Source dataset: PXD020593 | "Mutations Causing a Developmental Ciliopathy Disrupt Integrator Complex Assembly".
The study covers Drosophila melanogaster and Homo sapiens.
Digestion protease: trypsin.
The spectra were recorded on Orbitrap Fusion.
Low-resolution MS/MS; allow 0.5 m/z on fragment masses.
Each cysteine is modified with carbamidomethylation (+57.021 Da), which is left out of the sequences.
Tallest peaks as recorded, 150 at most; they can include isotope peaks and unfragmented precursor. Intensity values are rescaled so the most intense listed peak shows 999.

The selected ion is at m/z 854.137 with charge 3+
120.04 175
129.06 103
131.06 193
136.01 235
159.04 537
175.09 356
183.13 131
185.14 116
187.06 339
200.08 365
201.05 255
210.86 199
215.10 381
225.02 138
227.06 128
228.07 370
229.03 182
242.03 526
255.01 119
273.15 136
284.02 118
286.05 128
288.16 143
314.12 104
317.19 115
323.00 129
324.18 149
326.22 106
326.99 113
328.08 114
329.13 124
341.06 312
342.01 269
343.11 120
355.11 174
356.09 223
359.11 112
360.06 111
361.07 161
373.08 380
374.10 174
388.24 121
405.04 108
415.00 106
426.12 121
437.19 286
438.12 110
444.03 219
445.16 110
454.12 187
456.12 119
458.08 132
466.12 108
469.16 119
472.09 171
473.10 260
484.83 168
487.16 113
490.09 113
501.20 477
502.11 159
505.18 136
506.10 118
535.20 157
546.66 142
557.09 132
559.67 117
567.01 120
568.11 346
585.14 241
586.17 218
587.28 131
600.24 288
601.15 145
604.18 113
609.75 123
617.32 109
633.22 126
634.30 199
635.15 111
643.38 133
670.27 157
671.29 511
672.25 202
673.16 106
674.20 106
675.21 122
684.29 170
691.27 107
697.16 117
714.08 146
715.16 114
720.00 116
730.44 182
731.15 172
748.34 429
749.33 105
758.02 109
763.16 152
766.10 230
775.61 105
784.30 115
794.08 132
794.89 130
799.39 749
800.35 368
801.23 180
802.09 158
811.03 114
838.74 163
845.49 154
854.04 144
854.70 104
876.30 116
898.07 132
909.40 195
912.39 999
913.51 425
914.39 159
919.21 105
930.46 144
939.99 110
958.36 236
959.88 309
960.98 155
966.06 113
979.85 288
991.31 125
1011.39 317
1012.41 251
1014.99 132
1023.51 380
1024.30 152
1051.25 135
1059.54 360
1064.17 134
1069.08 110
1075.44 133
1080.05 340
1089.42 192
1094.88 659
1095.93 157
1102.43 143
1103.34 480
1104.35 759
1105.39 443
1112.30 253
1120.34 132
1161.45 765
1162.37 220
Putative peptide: QVLLMYPIMSTGNTVLQAVNVLR (secure)
Modified residues: none
Molecular formula: C114H194N30O32S2
Calculated monoisotopic mass: 2559.3917 Da
Share of listed intensity explained: 25%
Bond coverage: 13 of 22
From protein: Uracil phosphoribosyltransferase homolog (kri, M9PHI7)
Position in protein: 185-207
Protein's organism: Drosophila melanogaster
Measured neutral mass: 2559.389 Da
Assigned peaks: y8 (912.39); y7 (799.39); y6 (671.29); y4 (501.20); b6 (748.34); y8 13C (913.51); b2 (228.07); y7 13C (800.35); a2 (200.08); y1 (175.09); b3 (341.06); y5 (600.24); b4-NH3 (437.19); b8 (958.36); immonium Y (136.01); y6 13C (672.25); b9 (1089.42); b4 (454.12); y4 13C (502.11); y5 13C (601.15); y2 (288.16); b4-NH3 13C (438.12); b6 13C (749.33)